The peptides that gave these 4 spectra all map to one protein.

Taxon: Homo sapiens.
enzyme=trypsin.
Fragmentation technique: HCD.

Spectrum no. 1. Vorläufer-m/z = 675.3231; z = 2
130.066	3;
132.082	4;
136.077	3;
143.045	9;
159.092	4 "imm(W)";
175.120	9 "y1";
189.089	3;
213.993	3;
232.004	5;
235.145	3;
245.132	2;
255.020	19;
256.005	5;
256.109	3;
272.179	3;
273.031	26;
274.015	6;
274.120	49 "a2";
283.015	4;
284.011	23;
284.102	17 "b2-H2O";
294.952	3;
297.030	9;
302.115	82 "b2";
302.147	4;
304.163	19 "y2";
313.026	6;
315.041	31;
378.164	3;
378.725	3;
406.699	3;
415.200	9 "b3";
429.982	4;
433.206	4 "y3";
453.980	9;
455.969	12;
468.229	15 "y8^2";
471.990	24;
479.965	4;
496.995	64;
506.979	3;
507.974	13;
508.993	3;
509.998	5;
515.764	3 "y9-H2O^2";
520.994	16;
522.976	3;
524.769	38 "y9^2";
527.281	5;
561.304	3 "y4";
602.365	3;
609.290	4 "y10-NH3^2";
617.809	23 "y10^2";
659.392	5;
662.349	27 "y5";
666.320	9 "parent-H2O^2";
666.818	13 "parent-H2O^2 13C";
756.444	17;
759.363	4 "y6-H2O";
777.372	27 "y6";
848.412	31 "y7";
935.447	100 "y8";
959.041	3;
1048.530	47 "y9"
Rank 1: N[Deamidated]WLSADTKEER
ID confidence: confident

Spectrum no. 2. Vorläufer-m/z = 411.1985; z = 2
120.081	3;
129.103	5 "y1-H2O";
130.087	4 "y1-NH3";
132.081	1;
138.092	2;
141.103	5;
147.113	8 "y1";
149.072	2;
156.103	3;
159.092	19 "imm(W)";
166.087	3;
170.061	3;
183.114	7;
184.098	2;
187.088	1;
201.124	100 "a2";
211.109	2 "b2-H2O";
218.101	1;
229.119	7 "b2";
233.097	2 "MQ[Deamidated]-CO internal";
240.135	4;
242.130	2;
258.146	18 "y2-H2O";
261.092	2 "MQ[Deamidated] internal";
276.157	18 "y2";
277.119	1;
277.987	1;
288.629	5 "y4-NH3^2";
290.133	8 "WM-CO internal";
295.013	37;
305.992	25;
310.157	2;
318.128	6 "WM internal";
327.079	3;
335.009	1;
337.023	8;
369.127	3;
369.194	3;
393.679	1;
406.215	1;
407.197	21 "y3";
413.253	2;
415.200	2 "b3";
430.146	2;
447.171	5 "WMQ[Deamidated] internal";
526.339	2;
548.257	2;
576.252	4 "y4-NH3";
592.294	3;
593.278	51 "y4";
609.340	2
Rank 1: DLWMQ[Deamidated]K
ID confidence: probable

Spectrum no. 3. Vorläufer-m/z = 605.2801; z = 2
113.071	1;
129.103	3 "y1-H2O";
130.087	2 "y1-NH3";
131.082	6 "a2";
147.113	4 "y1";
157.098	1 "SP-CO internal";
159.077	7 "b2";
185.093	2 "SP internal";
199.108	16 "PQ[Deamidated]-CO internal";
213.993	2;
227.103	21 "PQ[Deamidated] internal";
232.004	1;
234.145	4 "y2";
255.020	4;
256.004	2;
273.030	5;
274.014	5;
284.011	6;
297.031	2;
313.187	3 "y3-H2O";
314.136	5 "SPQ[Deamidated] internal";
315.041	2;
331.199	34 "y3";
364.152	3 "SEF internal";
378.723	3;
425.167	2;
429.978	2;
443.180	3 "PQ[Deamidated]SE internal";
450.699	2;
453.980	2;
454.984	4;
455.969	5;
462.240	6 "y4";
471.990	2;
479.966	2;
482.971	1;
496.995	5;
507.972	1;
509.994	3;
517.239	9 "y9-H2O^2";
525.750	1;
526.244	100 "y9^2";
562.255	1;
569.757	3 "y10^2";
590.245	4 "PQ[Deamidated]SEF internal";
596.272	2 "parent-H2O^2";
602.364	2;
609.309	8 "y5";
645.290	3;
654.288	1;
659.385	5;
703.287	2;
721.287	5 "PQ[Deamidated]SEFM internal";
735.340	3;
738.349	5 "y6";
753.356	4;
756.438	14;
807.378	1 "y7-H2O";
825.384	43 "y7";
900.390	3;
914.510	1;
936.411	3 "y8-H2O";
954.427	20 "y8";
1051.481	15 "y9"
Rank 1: ASPQ[Deamidated]SEFMPSK
ID confidence: confident

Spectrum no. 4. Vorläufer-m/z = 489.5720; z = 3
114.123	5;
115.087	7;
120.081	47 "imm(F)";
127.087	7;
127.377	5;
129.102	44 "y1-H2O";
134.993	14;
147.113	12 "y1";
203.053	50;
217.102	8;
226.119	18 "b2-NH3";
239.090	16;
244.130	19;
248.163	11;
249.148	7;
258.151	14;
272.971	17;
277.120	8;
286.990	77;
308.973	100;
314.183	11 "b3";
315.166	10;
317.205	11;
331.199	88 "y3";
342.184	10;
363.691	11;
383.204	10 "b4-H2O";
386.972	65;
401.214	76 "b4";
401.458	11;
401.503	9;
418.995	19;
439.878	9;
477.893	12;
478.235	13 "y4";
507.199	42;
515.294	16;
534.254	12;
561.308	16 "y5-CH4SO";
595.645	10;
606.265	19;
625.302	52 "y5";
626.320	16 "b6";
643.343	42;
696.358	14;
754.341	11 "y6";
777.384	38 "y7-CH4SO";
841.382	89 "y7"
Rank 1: NKASPQSEFM[Oxidation]PSK
ID confidence: confident

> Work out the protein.
Anillin (ANLN, Q9NQW6).

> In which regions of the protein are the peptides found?
NKASPQSEFMPSK (789-801), ASPQSEFMPSK (791-801), NWLSADTKEER (1085-1095), DLWMQK (1096-1101).

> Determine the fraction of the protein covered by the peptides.
Residue count: 30 covered of 1124 total (3%).